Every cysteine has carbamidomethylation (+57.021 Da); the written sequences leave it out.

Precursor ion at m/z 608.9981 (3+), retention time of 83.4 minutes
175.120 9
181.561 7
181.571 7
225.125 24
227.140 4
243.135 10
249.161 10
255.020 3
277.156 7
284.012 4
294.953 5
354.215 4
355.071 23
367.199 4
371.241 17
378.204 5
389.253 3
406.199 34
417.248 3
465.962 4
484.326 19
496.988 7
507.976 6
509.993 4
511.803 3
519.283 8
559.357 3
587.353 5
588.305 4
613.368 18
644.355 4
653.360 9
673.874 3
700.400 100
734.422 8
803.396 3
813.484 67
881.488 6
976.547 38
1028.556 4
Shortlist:
#1 LQENK(ac)AAFFFK(ac)LER (prob. 0.35)
Neutral mass: 1823.972 Da
Fragment ions: [(225.13, "b2-NH3"), (175.12, "y1"), (734.42, "y5"), (881.49, "y6"), (587.35, "y4"), (1028.56, "y7"), (417.25, "y3")]

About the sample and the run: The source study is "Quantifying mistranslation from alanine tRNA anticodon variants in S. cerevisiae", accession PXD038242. The origin of the sample is Saccharomyces cerevisiae. Sample conditions: material: cells; medium: medium lacking leucine and uracil. Proteins were cut into peptides with trypsin. These are HCD spectra acquired on Orbitrap Eclipse.